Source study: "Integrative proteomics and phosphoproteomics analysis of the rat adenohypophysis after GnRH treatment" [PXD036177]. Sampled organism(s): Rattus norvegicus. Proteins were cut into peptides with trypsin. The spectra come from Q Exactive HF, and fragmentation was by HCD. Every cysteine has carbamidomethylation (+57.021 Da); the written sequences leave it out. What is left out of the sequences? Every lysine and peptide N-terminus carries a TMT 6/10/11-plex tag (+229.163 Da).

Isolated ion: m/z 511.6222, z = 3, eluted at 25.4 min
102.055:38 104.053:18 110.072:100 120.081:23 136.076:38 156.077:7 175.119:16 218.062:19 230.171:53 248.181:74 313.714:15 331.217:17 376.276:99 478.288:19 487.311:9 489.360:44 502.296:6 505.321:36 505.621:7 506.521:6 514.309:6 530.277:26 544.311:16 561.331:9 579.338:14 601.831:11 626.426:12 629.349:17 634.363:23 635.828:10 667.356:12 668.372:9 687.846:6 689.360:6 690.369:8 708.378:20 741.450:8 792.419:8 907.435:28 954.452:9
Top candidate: DGQVYDHLK
P(correct): 0.99
PTMs: only the fixed ones; Theoretical neutral mass: 1531.8400 Da; Bond coverage: 6 of 8; Protein match: N-acylglucosamine 2-epimerase (Renbp, P51607); Organism: Rattus norvegicus; Measured neutral mass: 1531.845 Da
Peak annotations: 376.276 y1 +K, 489.360 y2 +L, 626.426 y3 +H, 313.714 y3^2, 741.450 y4 +D, 502.296 y6^2 +VY, 530.277 b3 +DGQ, 629.349 b4 +V, 792.419 b5 +Y, 907.435 b6 +D, 505.621 precursor-H2O^3, 110.072 imm. H, 136.076 imm. Y, 230.171 whole tag